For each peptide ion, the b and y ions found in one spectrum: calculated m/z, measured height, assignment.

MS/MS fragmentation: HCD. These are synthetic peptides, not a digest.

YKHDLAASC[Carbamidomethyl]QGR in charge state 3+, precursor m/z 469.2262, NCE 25
607.2617 | 100 [y5]
400.2085 | 59 [b7(2+)]
678.2988 | 58 [y6]
364.6899 | 57 [b6(2+)]
520.2296 | 55 [y4]
304.1345 | 36 [y5(2+)]
360.1990 | 36 [y3]
443.7245 | 22 [b8(2+)]
728.3726 | 21 [b6]
749.3359 | 17 [y7]
339.6530 | 16 [y6(2+)]
544.2514 | 16 [b4]
329.1714 | 15 [b5(2+)]
232.1404 | 14 [y2]
260.6185 | 14 [y4(2+)]
557.7565 | 14 [y10(2+)]
799.4097 | 13 [b7]
657.3355 | 11 [b5]
523.7398 | 8 [b9(2+)]
272.6294 | 6 [b4(2+)]
292.1656 | 6 [b2]
375.1716 | 6 [y7(2+)]
621.8040 | 6 [y11(2+)]
616.2798 | 4 [b11(2+)]
886.4418 | 4 [b8]
587.7691 | 3 [b10(2+)]
175.1190 | 2 [y1]
429.2245 | 2 [b3]
431.7136 | 2 [y8(2+)]
862.4200 | 2 [y8]
180.6031 | 1 [y3(2+)]

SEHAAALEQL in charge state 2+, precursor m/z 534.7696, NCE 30
680.3362 | 100 [b7]
567.2521 | 99 [b6]
809.3788 | 81 [b8]
405.1931 | 31 [b8(2+)]
496.2150 | 29 [b5]
132.1019 | 26 [y1]
260.1605 | 26 [y2]
937.4374 | 19 [b9]
425.1779 | 18 [b4]
340.6718 | 8 [b7(2+)]
469.2223 | 8 [b9(2+)]

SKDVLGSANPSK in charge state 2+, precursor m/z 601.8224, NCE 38
331.1976 | 100 [y3]
660.3311 | 59 [y7]
216.1343 | 47 [b2]
773.4152 | 45 [y8]
331.1612 | 43 [b3]
987.5106 | 29 [y10]
445.2405 | 23 [y4]
234.1448 | 21 [y2]
872.4836 | 18 [y9]
430.2296 | 16 [b4]
147.1128 | 14 [y1]
603.3097 | 10 [y6]
516.2776 | 9 [y5]
543.3137 | 5 [b5]
558.3064 | 3 [y11(2+)]
969.5000 | 3 [b10]
758.4043 | 2 [b8]
600.3351 | 1 [b6]
687.3672 | 1 [b7]

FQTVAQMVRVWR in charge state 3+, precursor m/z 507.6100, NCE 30
623.3479 | 100 [y10(2+)]
572.8240 | 17 [y9(2+)]
523.2899 | 15 [y8(2+)]
687.3771 | 12 [y11(2+)]
276.1343 | 10 [b2]
175.1190 | 4 [y1]
487.7713 | 2 [y7(2+)]
377.1819 | 1 [b3]
423.7420 | 1 [y6(2+)]

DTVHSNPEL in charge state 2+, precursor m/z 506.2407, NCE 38
654.2842 | 100 [b6]
453.2092 | 39 [b4]
132.1019 | 38 [y1]
540.2413 | 32 [b5]
358.1973 | 10 [y3]
217.0819 | 9 [b2]
751.3369 | 4 [b7]
880.3795 | 4 [b8]
327.6457 | 3 [b6(2+)]
376.1721 | 2 [b7(2+)]
261.1445 | 1 [y2]